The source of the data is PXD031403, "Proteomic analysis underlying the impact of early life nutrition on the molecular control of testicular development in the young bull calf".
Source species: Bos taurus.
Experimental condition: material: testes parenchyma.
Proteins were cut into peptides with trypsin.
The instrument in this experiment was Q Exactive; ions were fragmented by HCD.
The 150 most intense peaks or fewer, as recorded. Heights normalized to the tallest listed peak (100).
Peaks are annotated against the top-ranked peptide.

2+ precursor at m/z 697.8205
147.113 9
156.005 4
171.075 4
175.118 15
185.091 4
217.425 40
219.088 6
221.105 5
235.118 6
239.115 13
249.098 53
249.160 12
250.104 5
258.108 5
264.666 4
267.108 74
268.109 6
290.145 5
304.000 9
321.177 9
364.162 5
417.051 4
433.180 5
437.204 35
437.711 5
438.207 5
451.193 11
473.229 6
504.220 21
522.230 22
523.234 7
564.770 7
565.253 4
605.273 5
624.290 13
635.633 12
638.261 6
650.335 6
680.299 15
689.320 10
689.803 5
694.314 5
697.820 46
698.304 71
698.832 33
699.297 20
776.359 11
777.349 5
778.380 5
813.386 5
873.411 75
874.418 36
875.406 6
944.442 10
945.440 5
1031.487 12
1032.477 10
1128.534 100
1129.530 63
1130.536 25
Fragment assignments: 175.118 [y1] | 185.091 [PS internal] | 235.118 [HP internal] | 239.115 [a2] | 249.098 [b2-H2O] | 250.104 [b2-H2O isotope] | 267.108 [b2] | 268.109 [b2 isotope] | 290.145 [y2] | 364.162 [b3] | 433.180 [b4-H2O] | 437.204 [y7 2+] | 451.193 [b4] | 504.220 [b5-H2O] | 522.230 [b5] | 523.234 [b5 isotope] | 564.770 [y10 2+] | 624.290 [y11-H2O 2+] | 697.820 [precursor 2+] | 699.297 [PPPYED internal] | 776.359 [y6] | 813.386 [b8] | 873.411 [y7] | 874.418 [y7 isotope] | 944.442 [y8] | 945.440 [y8 isotope] | 1031.487 [y9] | 1128.534 [y10] | 1129.530 [y10 isotope] | 1130.536 [y10 2nd isotope]
Top candidate: [Acetyl]-SHPSAPPPYEDR
Confidence in the match: firm
PTMs: acetylation on the N-terminus; Molecular formula: C61H87N17O21; Calculated monoisotopic mass: 1393.6262 Da; Precursor error: +0.1 ppm; Protein: PP1201 protein (TMBIM1, Q6QRN7); Location: 2-13; Neutral mass: 1393.626 Da